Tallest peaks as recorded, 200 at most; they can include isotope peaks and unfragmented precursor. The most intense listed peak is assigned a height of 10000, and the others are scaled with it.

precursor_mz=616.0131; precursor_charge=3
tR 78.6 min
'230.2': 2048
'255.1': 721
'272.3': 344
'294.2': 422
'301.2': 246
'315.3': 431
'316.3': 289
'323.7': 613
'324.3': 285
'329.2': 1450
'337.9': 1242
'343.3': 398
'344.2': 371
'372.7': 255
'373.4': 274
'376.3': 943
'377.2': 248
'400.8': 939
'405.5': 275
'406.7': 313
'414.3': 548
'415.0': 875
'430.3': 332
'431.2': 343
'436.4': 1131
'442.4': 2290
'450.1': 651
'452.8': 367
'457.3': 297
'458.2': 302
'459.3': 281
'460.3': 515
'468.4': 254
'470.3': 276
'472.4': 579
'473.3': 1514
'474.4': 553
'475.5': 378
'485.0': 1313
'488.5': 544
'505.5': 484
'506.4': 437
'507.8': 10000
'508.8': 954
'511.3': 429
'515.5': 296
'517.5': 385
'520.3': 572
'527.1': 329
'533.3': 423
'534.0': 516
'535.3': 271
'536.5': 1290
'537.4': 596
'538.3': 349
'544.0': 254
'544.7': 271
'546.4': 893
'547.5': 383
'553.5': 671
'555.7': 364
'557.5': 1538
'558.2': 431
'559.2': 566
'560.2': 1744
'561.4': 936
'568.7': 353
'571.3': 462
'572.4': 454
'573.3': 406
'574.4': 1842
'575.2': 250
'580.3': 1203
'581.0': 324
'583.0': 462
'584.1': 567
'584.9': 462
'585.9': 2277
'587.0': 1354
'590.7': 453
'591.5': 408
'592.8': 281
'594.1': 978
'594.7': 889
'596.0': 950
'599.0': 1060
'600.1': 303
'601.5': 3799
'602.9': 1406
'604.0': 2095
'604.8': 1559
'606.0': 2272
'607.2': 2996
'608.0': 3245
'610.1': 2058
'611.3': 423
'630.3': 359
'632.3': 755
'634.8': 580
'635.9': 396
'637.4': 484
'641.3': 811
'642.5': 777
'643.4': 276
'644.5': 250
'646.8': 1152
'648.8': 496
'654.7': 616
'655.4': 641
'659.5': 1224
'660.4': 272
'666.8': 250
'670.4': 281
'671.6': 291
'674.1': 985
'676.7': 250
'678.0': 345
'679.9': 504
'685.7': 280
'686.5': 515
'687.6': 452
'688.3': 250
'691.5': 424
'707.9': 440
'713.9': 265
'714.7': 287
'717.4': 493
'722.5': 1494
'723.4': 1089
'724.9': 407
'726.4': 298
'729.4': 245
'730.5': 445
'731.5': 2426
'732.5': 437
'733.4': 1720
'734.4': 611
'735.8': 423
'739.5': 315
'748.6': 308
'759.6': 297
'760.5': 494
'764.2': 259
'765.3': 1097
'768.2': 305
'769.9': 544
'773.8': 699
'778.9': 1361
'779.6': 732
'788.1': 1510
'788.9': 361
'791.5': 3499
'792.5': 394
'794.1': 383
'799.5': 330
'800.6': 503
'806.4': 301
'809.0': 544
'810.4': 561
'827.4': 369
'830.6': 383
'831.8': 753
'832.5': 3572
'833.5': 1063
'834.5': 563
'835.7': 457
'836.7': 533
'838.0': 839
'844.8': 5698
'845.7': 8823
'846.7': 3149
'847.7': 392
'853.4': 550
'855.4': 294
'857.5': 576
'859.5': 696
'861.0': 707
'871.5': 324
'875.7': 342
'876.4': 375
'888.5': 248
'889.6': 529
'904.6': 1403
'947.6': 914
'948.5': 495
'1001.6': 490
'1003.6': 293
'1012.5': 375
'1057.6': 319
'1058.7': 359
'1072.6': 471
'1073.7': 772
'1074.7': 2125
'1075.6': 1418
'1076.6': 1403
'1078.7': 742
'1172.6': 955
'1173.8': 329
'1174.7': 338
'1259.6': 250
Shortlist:
#1 [TMT6plex]-K[TMT6plex]SPGADVTC[Carbamidomethyl]SLPR	almost certain, 99%
Modified residues: a TMT 6/10/11-plex tag on the N-terminus, a TMT 6/10/11-plex tag on K1 and carbamidomethylation on C9
Theoretical neutral mass: 1845.0184 Da
Error: -0.5 ppm
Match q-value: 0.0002
Species: Homo sapiens
Neutral mass: 1845.017 Da
Annotated peaks: 272.3 [y2] | 472.4 [y4] | 632.3 [y5] | 733.4 [y6] | 832.5 [y7] | 947.6 [y8] | 1172.6 [y11] | 1259.6 [y12] | 337.9 [b2(2+)] | 415.0 [b4(2+)] | 507.8 [b6(2+)] | 557.5 [b7(2+)] | 608.0 [b8(2+)] | 731.5 [b10(2+)] | 788.1 [b11(2+)] | 599.0 [b8-18(2+)] | 722.5 [b10-18(2+)] | 610.1 [parent-18(3+)] | 734.4 [y6 isotope] | 833.5 [y7 isotope] | 948.5 [y8 isotope] | 1173.8 [y11 isotope]

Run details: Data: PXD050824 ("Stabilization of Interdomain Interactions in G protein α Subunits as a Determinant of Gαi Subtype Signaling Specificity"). Sample: Homo sapiens. Digestion of the proteins employed trypsin. For these measurements the instrument was Orbitrap Fusion and fragmentation was done by CID. Expect fragment mass errors of up to 0.5 m/z.